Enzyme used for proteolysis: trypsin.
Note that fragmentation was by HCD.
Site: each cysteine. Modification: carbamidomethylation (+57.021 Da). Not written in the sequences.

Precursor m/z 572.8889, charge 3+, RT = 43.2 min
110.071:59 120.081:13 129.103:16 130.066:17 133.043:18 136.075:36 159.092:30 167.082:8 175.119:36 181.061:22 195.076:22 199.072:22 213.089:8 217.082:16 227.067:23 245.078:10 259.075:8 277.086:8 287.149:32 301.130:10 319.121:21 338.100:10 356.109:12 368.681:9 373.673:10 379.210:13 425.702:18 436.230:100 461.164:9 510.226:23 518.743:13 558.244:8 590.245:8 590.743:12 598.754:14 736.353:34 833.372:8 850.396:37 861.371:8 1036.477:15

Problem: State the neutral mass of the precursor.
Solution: 1715.645 Da, from (m/z − 1.00728) × 3.

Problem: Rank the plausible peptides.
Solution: EDEM(ox)CWNYHGGFR
Estimated confidence: very strong, 99%

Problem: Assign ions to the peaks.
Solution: y(4) = 436.230; imm(H) = 110.071; y(7) = 850.396; y(1) = 175.119; imm(Y) = 136.075; y(6) = 736.353; y(5)++ = 287.149; imm(W) = 159.092; b(2)-H2O = 227.067; y(8)-NH3++ = 510.226; imm(C(cam)) = 133.043; y(7)++ = 425.702; a(2) = 217.082; y(8) = 1036.477; y(9)++ = 598.754; y(3) = 379.210; imm(F) = 120.081; y(8)++ = 518.743; b(3)-H2O = 356.109; b(2) = 245.078; WN internal = 301.130; CWN internal = 461.164; y(6)++ = 368.681; EM(ox) internal = 277.086; y(7)-NH3 = 833.372; EM(ox)-H2O internal = 259.075; y(9)-NH3++ = 590.245

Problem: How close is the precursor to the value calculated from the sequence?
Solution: The m/z should be 572.8892 in theory, so the error is -0.5 ppm.

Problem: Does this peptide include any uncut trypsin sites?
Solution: No, none.

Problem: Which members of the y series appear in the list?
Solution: y1, y3, y4, y5, y6, y7, y8 and y9.

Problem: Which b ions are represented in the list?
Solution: b2.